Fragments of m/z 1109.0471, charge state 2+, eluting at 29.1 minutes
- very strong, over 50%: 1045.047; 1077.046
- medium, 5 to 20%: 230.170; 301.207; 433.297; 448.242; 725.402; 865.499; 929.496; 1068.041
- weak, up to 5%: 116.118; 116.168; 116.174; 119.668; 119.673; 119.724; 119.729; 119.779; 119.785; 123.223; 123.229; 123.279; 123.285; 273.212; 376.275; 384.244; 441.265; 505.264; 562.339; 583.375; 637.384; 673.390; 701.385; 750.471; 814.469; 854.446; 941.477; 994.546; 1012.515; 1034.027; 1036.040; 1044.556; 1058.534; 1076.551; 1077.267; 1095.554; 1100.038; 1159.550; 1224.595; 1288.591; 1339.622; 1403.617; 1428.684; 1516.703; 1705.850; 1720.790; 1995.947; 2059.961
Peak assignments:
m/z 376.275: y1
m/z 433.297: y2
m/z 562.339: y3
m/z 725.402: y4
m/z 854.446: y5
m/z 941.477: y6
m/z 1012.515: y7
m/z 1159.550: y8
m/z 1288.591: y9
m/z 1403.617: y10
m/z 1516.703: y11
m/z 301.207: b1
m/z 448.242: b2
m/z 505.264: b3
m/z 701.385: b5
m/z 814.469: b6
m/z 929.496: b7
m/z 1058.534: b8
m/z 1095.554: y8-CH4SO
m/z 1224.595: y9-CH4SO
m/z 1339.622: y10-CH4SO
m/z 1705.850: y14-CH4SO
m/z 384.244: b2-CH4SO
m/z 441.265: b3-CH4SO
m/z 637.384: b5-CH4SO
m/z 750.471: b6-CH4SO
m/z 865.499: b7-CH4SO
m/z 994.546: b8-CH4SO
m/z 1428.684: b12-CH4SO
m/z 1720.790: b14-CH4SO
m/z 273.212: a1
m/z 673.390: a5
m/z 1077.046: parent-CH4SO++
m/z 1100.038: parent-H2O++
m/z 230.170: cleaved tag
Possible identities:
  [+229.1629]-AM[+15.9949]GPVIDEM[+15.9949]ASEYEGK[+229.1629] - 99%
Mods: a TMT 6/10/11-plex tag on the N-terminus, oxidation on M2, oxidation on M9 and a TMT 6/10/11-plex tag on K16 | Elemental formula: C89[13C]8H155N19[15N]2O33S2 | Explained intensity: 71% | From protein: Thioredoxin (trxA, A0A6P1ZII2) | Taxon: Oceanidesulfovibrio marinus | Measured neutral mass: 2216.080 Da | Order not shown by the fragments: P4-V5

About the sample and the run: Origin (species): Oceanidesulfovibrio marinus. Sample conditions: run type: fraction series; strain: CS1; material: cells. Digested with trypsin. Spectra were acquired by HCD fragmentation; the instrument was Q Exactive Plus.